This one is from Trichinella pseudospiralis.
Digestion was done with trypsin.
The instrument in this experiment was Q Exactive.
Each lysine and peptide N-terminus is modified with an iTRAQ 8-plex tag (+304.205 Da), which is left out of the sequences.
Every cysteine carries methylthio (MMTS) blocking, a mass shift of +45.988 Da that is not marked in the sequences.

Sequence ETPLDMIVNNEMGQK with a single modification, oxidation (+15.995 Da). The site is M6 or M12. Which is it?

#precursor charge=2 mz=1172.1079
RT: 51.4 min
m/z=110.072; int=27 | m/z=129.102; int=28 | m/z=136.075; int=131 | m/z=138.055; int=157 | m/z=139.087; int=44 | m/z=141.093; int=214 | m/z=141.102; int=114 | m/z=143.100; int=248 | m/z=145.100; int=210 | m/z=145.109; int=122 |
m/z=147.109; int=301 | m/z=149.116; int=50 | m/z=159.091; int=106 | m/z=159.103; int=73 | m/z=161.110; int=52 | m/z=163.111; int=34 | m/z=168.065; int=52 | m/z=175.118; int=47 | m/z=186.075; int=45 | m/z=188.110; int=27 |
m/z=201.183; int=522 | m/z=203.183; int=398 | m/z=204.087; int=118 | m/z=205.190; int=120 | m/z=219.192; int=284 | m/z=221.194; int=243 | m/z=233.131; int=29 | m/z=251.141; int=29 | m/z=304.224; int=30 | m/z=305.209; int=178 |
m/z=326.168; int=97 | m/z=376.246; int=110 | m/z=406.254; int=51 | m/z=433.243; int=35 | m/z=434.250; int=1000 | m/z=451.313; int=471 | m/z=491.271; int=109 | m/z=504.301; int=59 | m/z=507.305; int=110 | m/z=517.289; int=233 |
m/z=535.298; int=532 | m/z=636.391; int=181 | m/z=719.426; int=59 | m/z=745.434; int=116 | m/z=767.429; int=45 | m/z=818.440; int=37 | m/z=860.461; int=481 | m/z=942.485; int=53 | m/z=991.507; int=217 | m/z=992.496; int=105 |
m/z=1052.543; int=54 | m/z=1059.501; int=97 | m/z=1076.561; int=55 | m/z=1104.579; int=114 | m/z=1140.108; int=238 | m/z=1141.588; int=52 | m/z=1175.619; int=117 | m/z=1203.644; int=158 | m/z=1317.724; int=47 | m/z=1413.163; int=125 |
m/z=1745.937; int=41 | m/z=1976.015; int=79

The site is M12, and the peptide is written ETPLDMIVNNEM[+15.9949]GQK. Supporting ion data: b_6 at 991.507, b_7 at 1104.579 and b_8 at 1203.644. Fit: M12, not M6.

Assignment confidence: confident, 99%
Identified fragments: cleaved tag (305.209); internal PLD (326.168); a_1 (406.254); b_1 (434.250); y_1 (451.313); a_2 (507.305); b_2-H2O (517.289); b_2 (535.298); y_3 (636.391); y_4-CH4SO (719.426); b_4 (745.434); b_5 (860.461); b_6 (991.507); b_7 (1104.579); y_8-CH4SO (1175.619); b_8 (1203.644)